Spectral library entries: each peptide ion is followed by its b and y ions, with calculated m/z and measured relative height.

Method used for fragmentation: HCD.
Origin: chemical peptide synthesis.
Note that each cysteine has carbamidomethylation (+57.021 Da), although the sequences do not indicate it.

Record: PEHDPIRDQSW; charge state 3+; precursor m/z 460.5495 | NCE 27
182.584 = 0.02 [b3 2+]
205.097 = 0.47 [y1]
227.103 = 0.07 [b2]
240.098 = 0.21 [b4 2+]
288.624 = 0.03 [b5 2+]
292.129 = 0.17 [y2]
364.162 = 0.12 [b3]
423.217 = 0.04 [b7 2+]
451.230 = 0.06 [y7 2+]
479.188 = 0.40 [b4]
480.730 = 0.21 [b8 2+]
544.760 = 0.75 [b9 2+]
576.241 = 0.07 [b5]
588.276 = 1.00 [b10 2+]
691.316 = 0.14 [y5]
804.400 = 0.01 [y6]
901.453 = 0.10 [y7]
960.453 = 0.02 [b8]
1088.512 = 0.02 [b9]

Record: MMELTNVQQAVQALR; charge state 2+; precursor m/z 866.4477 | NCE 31
175.119 = 0.24 [y1]
263.088 = 0.32 [b2]
288.203 = 0.08 [y2]
359.240 = 0.14 [y3]
392.131 = 0.52 [b3]
487.299 = 0.28 [y4]
505.215 = 0.07 [b4]
586.367 = 0.21 [y5]
606.263 = 0.06 [b5]
657.404 = 0.33 [y6]
720.305 = 0.03 [b6]
785.463 = 0.39 [y7]
819.374 = 0.09 [b7]
913.521 = 1.00 [y8]
1012.590 = 0.38 [y9]
1126.633 = 0.55 [y10]
1146.528 = 0.01 [b10]
1227.680 = 0.64 [y11]
1340.765 = 0.16 [y12]
1469.807 = 0.12 [y13]

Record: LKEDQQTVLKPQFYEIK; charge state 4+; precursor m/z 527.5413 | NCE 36
147.113 = 0.30 [y1]
242.186 = 0.41 [b2]
243.632 = 0.02 [b4 2+]
260.197 = 0.34 [y2]
307.661 = 0.10 [b5 2+]
371.229 = 0.14 [b3]
371.690 = 0.02 [b6 2+]
389.239 = 0.04 [y3]
422.214 = 0.01 [b7 2+]
462.745 = 0.28 [y7 2+]
486.256 = 0.11 [b4]
526.792 = 0.18 [y8 2+]
528.290 = 0.25 [b9 2+]
552.303 = 0.11 [y4]
583.334 = 0.08 [y9 2+]
614.314 = 0.10 [b5]
632.869 = 0.06 [y10 2+]
654.351 = 0.03 [b16 3+]
683.392 = 0.11 [y11 2+]
699.371 = 0.14 [y5]
742.373 = 0.05 [b6]
827.430 = 0.07 [y6]
924.483 = 1.00 [y7]
942.489 = 0.01 [b8]
1052.578 = 0.10 [y8]
1165.662 = 0.06 [y9]

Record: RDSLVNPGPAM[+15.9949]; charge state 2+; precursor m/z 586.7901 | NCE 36
166.053 = 0.37 [y1]
237.090 = 0.20 [y2]
272.135 = 0.05 [b2]
334.143 = 0.52 [y3]
343.185 = 0.03 [b6 2+]
359.167 = 0.05 [b3]
391.165 = 0.17 [y4]
391.711 = 0.03 [b7 2+]
420.222 = 0.05 [b8 2+]
472.251 = 0.16 [b4]
488.217 = 0.52 [y5]
571.320 = 0.30 [b5]
602.260 = 0.03 [y6]
685.363 = 1.00 [b6]
782.416 = 0.05 [b7]
839.437 = 0.56 [b8]
1007.527 = 0.07 [b10]

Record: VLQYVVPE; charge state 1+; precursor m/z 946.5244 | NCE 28
213.160 = 0.09 [b2]
245.113 = 0.22 [y2]
341.218 = 0.52 [b3]
344.182 = 0.09 [y3]
504.282 = 0.74 [b4]
603.350 = 1.00 [b5]
702.419 = 0.26 [b6]

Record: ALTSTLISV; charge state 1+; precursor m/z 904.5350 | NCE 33
185.128 = 0.60 [b2]
205.118 = 0.17 [y2]
286.176 = 1.00 [b3]
318.202 = 0.08 [y3]
373.208 = 0.27 [b4]
474.256 = 0.67 [b5]
587.340 = 0.44 [b6]
700.424 = 0.06 [b7]

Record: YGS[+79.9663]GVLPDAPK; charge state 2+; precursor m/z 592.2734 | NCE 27
147.113 = 0.09 [y1]
221.092 = 0.14 [b2]
244.166 = 0.27 [y2]
315.203 = 0.18 [y3]
388.090 = 0.08 [b3]
430.230 = 0.05 [y4]
527.282 = 1.00 [y5]
544.180 = 0.08 [b5]
640.366 = 0.75 [y6]
657.264 = 0.04 [b6]
739.435 = 0.12 [y7]
796.456 = 0.18 [y8]
940.381 = 0.02 [b9]
963.455 = 0.09 [y9]
1020.476 = 0.11 [y10]

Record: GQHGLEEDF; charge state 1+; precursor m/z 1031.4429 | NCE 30
323.146 = 0.78 [b3]
380.168 = 0.94 [b4]
493.252 = 0.79 [b5]
622.294 = 0.48 [b6]
751.337 = 0.41 [b7]
846.363 = 1.00 [y7]
866.364 = 0.53 [b8]

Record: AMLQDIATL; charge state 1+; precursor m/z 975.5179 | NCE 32
203.085 = 0.71 [b2]
233.150 = 0.11 [y2]
316.169 = 0.53 [b3]
444.228 = 0.23 [b4]
559.254 = 1.00 [b5]
672.339 = 0.25 [b6]
743.376 = 0.12 [b7]
844.423 = 0.05 [b8]

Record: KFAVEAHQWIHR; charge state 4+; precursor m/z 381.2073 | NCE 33
156.593 = 0.10 [y2 2+]
175.119 = 0.78 [y1]
213.135 = 0.02 [y3 2+]
276.171 = 0.04 [b2]
292.824 = 0.11 [y6 3+]
312.178 = 1.00 [y2]
316.503 = 0.03 [y7 3+]
347.208 = 0.11 [b3]
370.204 = 0.02 [y5 2+]
392.211 = 0.08 [b7 2+]
425.262 = 0.42 [y3]
438.733 = 0.57 [y6 2+]
446.276 = 0.09 [b4]
456.240 = 0.05 [b8 2+]
474.252 = 0.27 [y7 2+]
538.773 = 0.25 [y8 2+]
549.280 = 0.02 [b9 2+]
575.319 = 0.03 [b5]
588.307 = 0.22 [y9 2+]
611.341 = 0.73 [y4]
623.826 = 0.18 [y10 2+]
646.356 = 0.02 [b6]
739.400 = 0.79 [y5]
783.415 = 0.07 [b7]
876.459 = 0.20 [y6]
911.473 = 0.02 [b8]
947.496 = 0.12 [y7]
1076.538 = 0.07 [y8]

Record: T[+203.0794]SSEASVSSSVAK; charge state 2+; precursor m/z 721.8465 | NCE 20
218.150 = 0.23 [y2]
404.250 = 0.13 [y4]
491.282 = 0.23 [y5]
526.267 = 0.45 [y11 2+]
578.314 = 0.96 [y6]
677.383 = 0.40 [y7]
764.415 = 0.98 [y8]
835.452 = 0.84 [y9]
964.495 = 0.30 [y10]
1051.527 = 1.00 [y11]

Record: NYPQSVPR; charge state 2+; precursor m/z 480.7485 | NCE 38
175.119 = 0.03 [y1]
272.172 = 0.14 [y2]
278.114 = 0.03 [b2]
342.195 = 0.17 [y6 2+]
371.240 = 0.04 [y3]
375.166 = 0.01 [b3]
458.272 = 0.38 [y4]
586.331 = 0.33 [y5]
683.383 = 1.00 [y6]